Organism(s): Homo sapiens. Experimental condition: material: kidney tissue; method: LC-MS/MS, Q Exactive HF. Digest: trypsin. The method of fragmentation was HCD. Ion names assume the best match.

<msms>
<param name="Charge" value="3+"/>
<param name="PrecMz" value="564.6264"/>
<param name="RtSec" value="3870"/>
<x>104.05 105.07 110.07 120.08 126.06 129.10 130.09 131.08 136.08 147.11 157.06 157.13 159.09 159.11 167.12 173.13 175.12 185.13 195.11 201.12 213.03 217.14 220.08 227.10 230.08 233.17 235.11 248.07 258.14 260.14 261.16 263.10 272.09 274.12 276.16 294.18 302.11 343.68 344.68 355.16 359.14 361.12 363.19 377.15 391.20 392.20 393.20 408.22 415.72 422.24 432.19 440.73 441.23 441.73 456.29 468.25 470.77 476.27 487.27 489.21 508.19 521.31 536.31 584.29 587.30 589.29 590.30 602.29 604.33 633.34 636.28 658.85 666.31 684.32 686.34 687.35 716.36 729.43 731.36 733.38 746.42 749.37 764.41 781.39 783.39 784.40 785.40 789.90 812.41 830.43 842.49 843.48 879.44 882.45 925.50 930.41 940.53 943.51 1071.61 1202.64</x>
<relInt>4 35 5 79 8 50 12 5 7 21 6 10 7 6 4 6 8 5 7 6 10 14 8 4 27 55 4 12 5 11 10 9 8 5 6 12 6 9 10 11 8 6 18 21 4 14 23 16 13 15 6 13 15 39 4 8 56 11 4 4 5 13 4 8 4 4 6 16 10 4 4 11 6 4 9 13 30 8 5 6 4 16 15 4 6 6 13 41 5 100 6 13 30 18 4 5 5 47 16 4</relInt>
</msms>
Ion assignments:
147.11 y1 +K
276.16 y2 +E
363.19 y3 +S
476.27 y4 +L
604.33 y5 +Q
733.38 y6 +E
830.43 y7 +P
415.72 y7(2+)
943.51 y8 +L
1071.61 y9 +K
536.31 y9(2+)
1202.64 y10 +M
658.85 y11(2+) +N
716.36 y12(2+) +D
789.90 y13(2+) +F
261.16 b2 +IF
749.37 b6
129.10 y1-H2O
130.09 y1-NH3
258.14 y2-H2O
587.30 y5-NH3
812.41 y7-H2O
925.50 y8-H2O
781.39 y13-NH3(2+)
731.36 b6-H2O
233.17 a2
173.13 int LS-CO
201.12 int LS
227.10 int PE
230.08 int DN
235.11 int FD-CO
260.14 int MK
263.10 int FD
355.16 int PEQ
361.12 int DNM
377.15 int FDN
468.25 int LPEQ
487.27 int NMKL
489.21 int DNMK
508.19 int FDNM
684.32 int PEQLSE
104.05 immonium M
120.08 immonium F
ID: IFDNMKLPEQLSEK, confident, 99%
PTMs: none | Error: -1.6 ppm | Explained intensity: 53% | Bonds covered: 13 of 13 | From protein: Brefeldin A-inhibited guanine nucleotide-exchange protein 2 (ARFGEF2, Q9Y6D5) | Neutral mass: 1690.857 Da